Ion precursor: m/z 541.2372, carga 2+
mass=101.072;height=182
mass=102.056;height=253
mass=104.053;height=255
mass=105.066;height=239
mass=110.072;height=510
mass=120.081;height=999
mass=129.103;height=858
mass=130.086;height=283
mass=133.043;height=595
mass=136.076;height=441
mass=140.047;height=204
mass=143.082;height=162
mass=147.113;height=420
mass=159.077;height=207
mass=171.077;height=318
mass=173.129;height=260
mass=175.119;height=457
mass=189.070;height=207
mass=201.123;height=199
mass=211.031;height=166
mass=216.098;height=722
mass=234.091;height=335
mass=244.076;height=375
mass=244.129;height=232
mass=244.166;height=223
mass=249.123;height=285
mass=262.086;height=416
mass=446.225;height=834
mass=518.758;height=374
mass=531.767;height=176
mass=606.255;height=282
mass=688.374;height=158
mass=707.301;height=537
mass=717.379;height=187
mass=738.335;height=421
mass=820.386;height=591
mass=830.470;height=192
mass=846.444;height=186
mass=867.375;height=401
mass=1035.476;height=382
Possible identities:
1) C(cam)TITC(cam)PSDK - confident, 99%
PTMs: carbamidomethylation on C1 and carbamidomethylation on C5
Monoisotopic mass: 1080.4580 Da
Backbone bonds with an ion: 5 of 8
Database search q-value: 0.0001
Precursor neutral mass: 1080.460 Da
Cleavage: one end was not made by the enzyme
Explained peaks:
- y1, 147.113
- y4, 446.225
- y5, 606.255
- y6, 707.301
- y7, 820.386
- b2, 262.086
- y1-18, 129.103
- y1-17, 130.086
- y2-18, 244.129
- b2-18, 244.076
- a1, 133.043
- a2, 234.091

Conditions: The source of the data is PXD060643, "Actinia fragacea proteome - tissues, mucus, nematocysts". This sample is of Actinia fragacea origin. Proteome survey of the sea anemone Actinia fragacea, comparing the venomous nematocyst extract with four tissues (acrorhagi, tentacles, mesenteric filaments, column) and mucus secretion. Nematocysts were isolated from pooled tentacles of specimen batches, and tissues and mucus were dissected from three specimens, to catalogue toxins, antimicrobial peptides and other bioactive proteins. Experimental condition: extract: SDT buffer protein extract, trypsin digest. Peptides were generated by digestion with trypsin. How were the spectra acquired? On Q Exactive HF, using HCD.